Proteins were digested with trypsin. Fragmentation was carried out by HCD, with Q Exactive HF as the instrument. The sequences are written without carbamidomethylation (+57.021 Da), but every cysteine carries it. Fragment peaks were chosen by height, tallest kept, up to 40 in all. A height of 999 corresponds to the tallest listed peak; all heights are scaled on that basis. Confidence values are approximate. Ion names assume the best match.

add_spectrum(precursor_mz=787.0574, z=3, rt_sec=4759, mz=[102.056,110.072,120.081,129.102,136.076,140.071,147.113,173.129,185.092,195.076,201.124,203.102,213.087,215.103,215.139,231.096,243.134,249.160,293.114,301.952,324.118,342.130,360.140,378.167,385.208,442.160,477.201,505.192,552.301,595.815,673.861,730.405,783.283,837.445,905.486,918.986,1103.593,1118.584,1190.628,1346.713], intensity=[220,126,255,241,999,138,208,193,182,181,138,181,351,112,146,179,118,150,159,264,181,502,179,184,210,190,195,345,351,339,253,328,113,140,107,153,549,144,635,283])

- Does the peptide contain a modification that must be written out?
  None to report.

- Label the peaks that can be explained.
  y1+ = 147.11 | y8+ = 905.49 | y10+ = 1103.59 | y10++ = 552.30 | y11+ = 1190.63 | y11++ = 595.82 | y13+ = 1346.71 | y13++ = 673.86 | y14++ = 730.41 | y16++ = 837.45 | y17++ = 918.99 | b2+ = 231.10 | b3+ = 360.14 | y1-H2O+ = 129.10 | b2-H2O+ = 213.09 | b3-H2O+ = 342.13 | b4-H2O+ = 505.19 | b6-H2O+ = 783.28 | a1+ = 102.06 | a2+ = 203.10 | SP internal = 185.09 | DV internal = 215.10 | EI-CO internal = 215.14 | EI internal = 243.13 | EY internal = 293.11 | YDV internal = 378.17 | DVLG internal = 385.21 | YYD internal = 442.16 | Y immonium = 136.08

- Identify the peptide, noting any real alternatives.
    ETEYYDVLGVSPTATESEIKK - 99%

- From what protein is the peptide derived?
  Chaperone protein dnaJ 10 (ATJ10, Q8GYX8), residues 4 to 24.